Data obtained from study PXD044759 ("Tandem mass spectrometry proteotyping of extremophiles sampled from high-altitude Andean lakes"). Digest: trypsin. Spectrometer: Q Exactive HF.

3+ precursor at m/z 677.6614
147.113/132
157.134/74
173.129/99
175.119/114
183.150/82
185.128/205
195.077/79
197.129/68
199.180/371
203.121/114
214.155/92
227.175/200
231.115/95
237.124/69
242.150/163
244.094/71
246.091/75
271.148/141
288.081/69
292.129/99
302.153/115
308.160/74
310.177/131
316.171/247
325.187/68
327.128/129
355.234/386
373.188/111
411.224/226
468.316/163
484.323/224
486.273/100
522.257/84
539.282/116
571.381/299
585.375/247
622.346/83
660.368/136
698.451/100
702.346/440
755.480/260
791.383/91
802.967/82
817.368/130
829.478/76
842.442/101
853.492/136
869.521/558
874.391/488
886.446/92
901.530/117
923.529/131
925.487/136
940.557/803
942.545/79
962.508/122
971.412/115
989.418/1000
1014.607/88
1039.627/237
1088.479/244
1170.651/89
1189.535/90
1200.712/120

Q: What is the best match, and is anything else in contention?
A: LLQLMNETVDGDYQTYK 0.99

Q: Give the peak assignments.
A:
  147.113 y1
  199.180 a2
  214.155 int. LQ-CO
  227.175 b2
  242.150 int. LQ
  244.094 int. NE
  246.091 int. MN
  288.081 int. DGD
  292.129 int. YQ
  310.177 y2
  355.234 b3
  373.188 int. QLM
  411.224 y3
  468.316 b4
  486.273 int. LQLM
  522.257 y4-NH3
  539.282 y4
  702.346 y5
  817.368 y6
  842.442 b7
  874.391 y7
  925.487 b8-H2O
  971.412 y8-H2O
  989.418 y8
  1088.479 y9
  1189.535 y10

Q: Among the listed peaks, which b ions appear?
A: b2, b3, b4 and b7.

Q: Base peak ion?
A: mz=989.418; ion=y8; description=the last 8 residues (DGDYQTYK), charge 1+

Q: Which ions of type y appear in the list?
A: y1, y2, y3, y4, y5, y6, y7, y8, y9 and y10.

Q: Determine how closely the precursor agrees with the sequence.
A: The deviation from the calculated m/z of 677.6628 is -2.1 ppm.